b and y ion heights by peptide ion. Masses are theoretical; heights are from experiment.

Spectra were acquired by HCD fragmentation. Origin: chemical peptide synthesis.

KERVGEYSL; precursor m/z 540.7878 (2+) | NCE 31
132.102 = 37 (y1)
219.134 = 85 (y2)
258.145 = 3 (b2)
350.193 = 12 (b6++)
382.197 = 8 (y3)
414.246 = 8 (b3)
431.725 = 53 (b7++)
475.241 = 100 (b8++)
513.314 = 6 (b4)
570.336 = 6 (b5)
667.330 = 3 (y6)
699.378 = 39 (b6)
823.431 = 16 (y7)
862.442 = 54 (b7)
949.474 = 19 (b8)
952.473 = 31 (y8)

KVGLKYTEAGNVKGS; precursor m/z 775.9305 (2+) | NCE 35
228.171 = 29 (b2)
285.192 = 6 (b3)
291.166 = 100 (y3)
390.235 = 10 (y4)
398.276 = 19 (b4)
526.371 = 23 (b5)
561.299 = 6 (y6)
581.317 = 26 (b11++)
630.851 = 10 (b12++)
632.336 = 10 (y7)
662.349 = 6 (y13++)
689.434 = 10 (b6)
694.898 = 6 (b13++)
711.883 = 6 (y14++)
723.409 = 16 (b14++)
761.379 = 6 (y8)
790.482 = 6 (b7)
862.427 = 13 (y9)
919.525 = 13 (b8)
990.562 = 10 (b9)
1025.490 = 13 (y10)
1047.583 = 10 (b10)
1153.585 = 10 (y11)
1161.626 = 32 (b11)
1260.695 = 26 (b12)
1323.690 = 6 (y13)

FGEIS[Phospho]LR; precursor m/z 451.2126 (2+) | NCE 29
175.119 = 60 (y1)
205.097 = 100 (b2)
288.203 = 47 (y2)
334.140 = 33 (b3)
455.201 = 29 (y3)
697.328 = 12 (y5)
754.349 = 82 (y6)